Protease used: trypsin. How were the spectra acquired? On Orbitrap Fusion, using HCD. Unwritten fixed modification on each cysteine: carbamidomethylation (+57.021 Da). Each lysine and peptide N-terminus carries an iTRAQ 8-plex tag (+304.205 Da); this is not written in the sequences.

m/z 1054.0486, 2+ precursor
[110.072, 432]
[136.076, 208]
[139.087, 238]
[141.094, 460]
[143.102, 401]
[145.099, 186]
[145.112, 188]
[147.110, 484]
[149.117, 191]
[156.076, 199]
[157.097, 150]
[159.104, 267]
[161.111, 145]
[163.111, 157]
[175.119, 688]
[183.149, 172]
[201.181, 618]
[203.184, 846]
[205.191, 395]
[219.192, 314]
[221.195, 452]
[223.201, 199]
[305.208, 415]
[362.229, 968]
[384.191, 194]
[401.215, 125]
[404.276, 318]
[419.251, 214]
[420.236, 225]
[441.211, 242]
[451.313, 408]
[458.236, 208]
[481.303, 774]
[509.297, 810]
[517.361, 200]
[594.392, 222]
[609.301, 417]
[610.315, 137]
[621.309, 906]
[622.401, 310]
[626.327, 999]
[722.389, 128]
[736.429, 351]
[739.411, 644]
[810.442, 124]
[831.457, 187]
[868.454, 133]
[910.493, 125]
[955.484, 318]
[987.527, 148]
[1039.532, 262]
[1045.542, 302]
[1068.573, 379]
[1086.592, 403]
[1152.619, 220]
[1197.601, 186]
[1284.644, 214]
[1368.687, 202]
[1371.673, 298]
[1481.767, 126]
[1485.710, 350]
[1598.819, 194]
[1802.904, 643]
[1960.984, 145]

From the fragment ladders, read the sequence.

With m/z 1054.0486 and charge 2+, the precursor has a neutral mass of 2106.083 Da.

From the C-terminus, the y series, with water plus one proton (19.018) as its origin:
y1 175.119: +156.101 = R
y3 401.215: +226.096 = a gap that may be E + P (this step gives no order)
y4 458.236: +57.021 = G
y6 626.327: +168.091 = a gap that may be A + P (this step gives no order)
y7 739.411: +113.084 = L/I
y8 868.454: +129.043 = E
y9 955.484: +87.030 = S
y10 1068.573: +113.089 = L/I
y11 1197.601: +129.028 = E
y12 1284.644: +87.043 = S
y13 1371.673: +87.029 = S
y14 1485.710: +114.037 = N
What is left from the last y ion to MH+: 621.38 = an unresolved gap

b ladder as read from the N-terminus, with a proton (1.007) as the base:
b1 362.229: +361.222 = G with the terminal +304.21
b2 509.297: +147.068 = F
b4 736.429: +227.132 = a gap that may be A + R, or L/I + N, or Q + V (this step gives no order)
b6 910.493: +174.064 = perhaps S + S
b7 1039.532: +129.039 = E
b8 1152.619: +113.087 = L/I
b10 1368.687: +216.068 = a gap that may be D + T, or E + S (this step gives no order)
b11 1481.767: +113.080 = L/I

Between the cleavages of b 509.297 and y 1485.710, by the precursor mass: 113.09 = L/I

Together the steps give GFLNSSELSEL[gap 168.091]G[gap 226.096]R, with each open stretch written as its mass. L is written for L/I.

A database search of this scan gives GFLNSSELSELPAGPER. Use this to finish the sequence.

- PA: calculated 168.090, observed 168.091
- PE: calculated 226.095, observed 226.096
Calculated mass 2106.090 Da; observed 2106.083 Da.

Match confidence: 0.99
Fragment matches: y1 = 175.119; b1 = 362.229; y3-NH3 = 384.191; y3 = 401.215; y4-NH3 = 441.211; y4 = 458.236; a2 = 481.303; b2 = 509.297; a3 = 594.392; y6-NH3 = 609.301; y6 = 626.327; y7-NH3 = 722.389; b4 = 736.429; y7 = 739.411; y8 = 868.454; b6 = 910.493; y9 = 955.484; b7 = 1039.532; prec-NH3^2+ = 1045.542; y10 = 1068.573; b8 = 1152.619; y11 = 1197.601; y12 = 1284.644; b10 = 1368.687; y13 = 1371.673; b11 = 1481.767; y14 = 1485.710; y15 = 1598.819